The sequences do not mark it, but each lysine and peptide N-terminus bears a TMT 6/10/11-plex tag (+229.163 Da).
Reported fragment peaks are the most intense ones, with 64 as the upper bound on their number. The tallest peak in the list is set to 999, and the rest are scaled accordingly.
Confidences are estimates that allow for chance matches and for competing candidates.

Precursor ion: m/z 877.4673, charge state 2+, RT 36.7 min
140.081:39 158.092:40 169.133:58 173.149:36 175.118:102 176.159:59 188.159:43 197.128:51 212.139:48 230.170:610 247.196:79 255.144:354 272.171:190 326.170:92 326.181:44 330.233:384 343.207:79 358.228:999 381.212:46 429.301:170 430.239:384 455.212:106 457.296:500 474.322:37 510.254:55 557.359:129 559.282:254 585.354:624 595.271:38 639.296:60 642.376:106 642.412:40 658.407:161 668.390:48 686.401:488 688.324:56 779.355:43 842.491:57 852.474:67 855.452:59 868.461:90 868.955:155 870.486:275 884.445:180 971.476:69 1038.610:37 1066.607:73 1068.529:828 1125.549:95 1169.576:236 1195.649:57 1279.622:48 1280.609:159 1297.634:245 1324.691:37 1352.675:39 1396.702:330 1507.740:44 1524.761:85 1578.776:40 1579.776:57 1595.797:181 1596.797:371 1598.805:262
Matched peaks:
* 175.118 = y1
* 272.171 = y2
* 343.207 = y3
* 430.239 = y4
* 559.282 = y5
* 688.324 = y6
* 884.445 = y8
* 971.476 = y9
* 1068.529 = y10
* 1169.576 = y11
* 1297.634 = y12
* 1396.702 = y13
* 358.228 = b1
* 457.296 = b2
* 585.354 = b3
* 686.401 = b4
* 870.486 = b6
* 1066.607 = b8
* 1195.649 = b9
* 1324.691 = b10
* 158.092 = y1-NH3
* 255.144 = y2-NH3
* 326.181 = y3-NH3
* 1279.622 = y12-H2O
* 1280.609 = y12-NH3
* 668.390 = b4-H2O
* 852.474 = b6-H2O
* 330.233 = a1
* 429.301 = a2
* 557.359 = a3
* 658.407 = a4
* 842.491 = a6
* 1038.610 = a8
* 868.461 = prec-H2O++
* 868.955 = prec-NH3++
* 169.133 = int PV-CO
* 197.128 = int PV
* 326.170 = int PVE
* 381.212 = int PSPV
* 455.212 = int PVEE
* 510.254 = int PSPVE
* 639.296 = int PSPVEE
* 230.170 = cleaved tag
Peptide matches:
#1 QVQTPSPVEESAPR | 99%
Monoisotopic mass: 1752.9209 Da
Source protein: LD20892p (Myd88, Q7K105)
Organism: Drosophila melanogaster

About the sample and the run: The sample was prepared from Drosophila melanogaster. Sample conditions: run type: fraction series; strain: w1118; material: thorax (skeletal muscle), male; mixed conditions: age 1 week and 8 weeks; fraction: 3. Enzyme used for proteolysis: trypsin. Instrument: Orbitrap Fusion; fragmentation: HCD.